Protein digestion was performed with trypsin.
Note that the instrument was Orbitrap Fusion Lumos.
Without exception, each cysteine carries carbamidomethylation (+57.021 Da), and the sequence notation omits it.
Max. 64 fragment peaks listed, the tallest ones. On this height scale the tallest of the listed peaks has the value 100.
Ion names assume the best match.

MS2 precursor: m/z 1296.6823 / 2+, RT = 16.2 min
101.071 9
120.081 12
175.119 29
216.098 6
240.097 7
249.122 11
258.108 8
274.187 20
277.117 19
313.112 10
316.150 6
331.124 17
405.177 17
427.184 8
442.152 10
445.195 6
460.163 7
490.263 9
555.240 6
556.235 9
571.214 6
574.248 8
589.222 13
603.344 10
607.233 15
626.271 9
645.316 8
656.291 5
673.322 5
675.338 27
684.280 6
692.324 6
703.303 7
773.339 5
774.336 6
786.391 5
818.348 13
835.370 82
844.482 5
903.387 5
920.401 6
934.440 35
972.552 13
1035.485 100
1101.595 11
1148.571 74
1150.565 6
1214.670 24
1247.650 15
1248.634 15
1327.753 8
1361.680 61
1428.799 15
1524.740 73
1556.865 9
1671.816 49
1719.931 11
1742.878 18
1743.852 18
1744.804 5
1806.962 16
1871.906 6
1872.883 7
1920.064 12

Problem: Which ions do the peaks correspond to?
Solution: y1 +R 175.119, y4 +SID 490.263, y5 +L 603.344, y7 +QI 844.482, y8 +Q 972.552, y9 +E 1101.595, y10 +L 1214.670, y11 +I 1327.753, y12 +T 1428.799, y13 +Q 1556.865, y14 +Y 1719.931, y15 +S 1806.962, y16 +L 1920.064, b5 574.248, b6 +V 673.322, b7 +L 786.391, b5-H2O 556.235, b6-NH3 656.291, b12-NH3 1361.680, int ENS-H2O 313.112, int SID 316.150, int ENS 331.124, imm. Q 101.071

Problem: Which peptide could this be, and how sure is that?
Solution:
* DKENSVLSYQTILEQQILSIDR [very high]

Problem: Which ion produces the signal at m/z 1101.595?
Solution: m/z 1101.595 corresponds to y9, i.e. the last 9 residues (EQQILSIDR), charge 1+.

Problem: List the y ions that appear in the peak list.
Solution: y1, y4, y5, y7, y8, y9, y10, y11, y12, y13, y14, y15 and y16.

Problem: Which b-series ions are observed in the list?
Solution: b5, b6 and b7.

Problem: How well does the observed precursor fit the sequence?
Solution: Theory gives m/z 1296.6794; the error is then +2.2 ppm.